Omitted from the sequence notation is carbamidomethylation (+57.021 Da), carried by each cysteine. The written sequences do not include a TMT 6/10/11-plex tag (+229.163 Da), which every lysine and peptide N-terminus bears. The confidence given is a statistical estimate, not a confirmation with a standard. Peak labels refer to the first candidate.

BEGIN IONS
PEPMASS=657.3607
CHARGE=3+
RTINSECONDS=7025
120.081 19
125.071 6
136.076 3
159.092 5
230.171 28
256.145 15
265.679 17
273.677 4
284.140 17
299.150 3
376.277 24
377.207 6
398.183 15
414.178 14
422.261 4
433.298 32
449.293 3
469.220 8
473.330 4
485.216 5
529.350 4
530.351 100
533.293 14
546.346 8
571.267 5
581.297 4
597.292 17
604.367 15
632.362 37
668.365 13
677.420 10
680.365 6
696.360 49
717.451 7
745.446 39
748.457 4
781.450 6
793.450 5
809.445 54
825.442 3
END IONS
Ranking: unknown
Precursor neutral mass: 1969.060 Da

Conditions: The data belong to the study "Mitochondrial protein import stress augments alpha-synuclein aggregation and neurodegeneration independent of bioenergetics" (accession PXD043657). The sample comes from Mus musculus. Recorded for this sample: material: spinal cord, Triton X-100 insoluble fraction; extract: 0.5% Triton X-100 insoluble fraction. Digestion was done with trypsin. The data come from Orbitrap Fusion Lumos.